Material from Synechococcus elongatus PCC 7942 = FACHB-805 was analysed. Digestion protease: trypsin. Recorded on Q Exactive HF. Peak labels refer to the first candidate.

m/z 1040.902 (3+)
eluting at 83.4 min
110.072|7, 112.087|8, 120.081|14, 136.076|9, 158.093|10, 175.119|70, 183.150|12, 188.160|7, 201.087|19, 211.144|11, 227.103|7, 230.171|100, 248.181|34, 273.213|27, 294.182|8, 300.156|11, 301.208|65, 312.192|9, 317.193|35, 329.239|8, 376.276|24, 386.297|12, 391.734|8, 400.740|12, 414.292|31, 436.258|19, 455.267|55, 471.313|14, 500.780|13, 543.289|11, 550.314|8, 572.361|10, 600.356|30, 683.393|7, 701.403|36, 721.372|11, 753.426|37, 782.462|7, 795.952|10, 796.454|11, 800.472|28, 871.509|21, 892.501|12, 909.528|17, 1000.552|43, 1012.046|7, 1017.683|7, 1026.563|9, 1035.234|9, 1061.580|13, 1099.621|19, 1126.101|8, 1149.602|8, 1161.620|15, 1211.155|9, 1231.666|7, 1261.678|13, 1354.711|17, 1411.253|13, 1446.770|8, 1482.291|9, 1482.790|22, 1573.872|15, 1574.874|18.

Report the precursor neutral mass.
Evaluating 3 × (m/z − 1.00728) gives 3119.684 Da.

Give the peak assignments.
112.087 is imm. R-NH3, 158.093 is y(1)-NH3, 175.119 is y(1), 183.150 is int. PL-CO, 201.087 is int. AE, 211.144 is int. PL, 227.103 is int. PE, 230.171 is intact tag, 273.213 is a(1), 294.182 is int. PLT-H2O, 300.156 is int. LGE, 301.208 is b(1), 312.192 is int. PLT, 317.193 is y(3), 386.297 is a(2), 414.292 is b(2), 455.267 is y(8)++, 471.313 is b(3), 543.289 is y(5), 572.361 is a(4), 600.356 is b(4), 683.393 is b(5)-H2O, 701.403 is b(5), 753.426 is y(7), 782.462 is b(6)-H2O, 795.952 is y(15)++, 796.454 is y(15)++ 13C, 800.472 is b(6), 871.509 is b(7), 892.501 is y(8)-NH3, 909.528 is y(8), 1000.552 is b(8), 1035.234 is precursor-NH3+++, 1099.621 is b(9), 1149.602 is y(11)-NH3, 1573.872 is y(15)-NH3, 1574.874 is y(15)-NH3 13C

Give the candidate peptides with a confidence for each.
[+229.1629]-ALGETVAEVMTAQPLTIAADRPLPEAAR
Posterior probability: 99%

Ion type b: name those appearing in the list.
b1, b2, b3, b4, b5, b6, b7, b8 and b9.

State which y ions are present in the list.
y1, y3, y5, y7, y8 and y15.

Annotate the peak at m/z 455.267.
The peak at m/z 455.267 comes from y(8)++, that is, the last 8 residues (RPLPEAAR), charge 2+.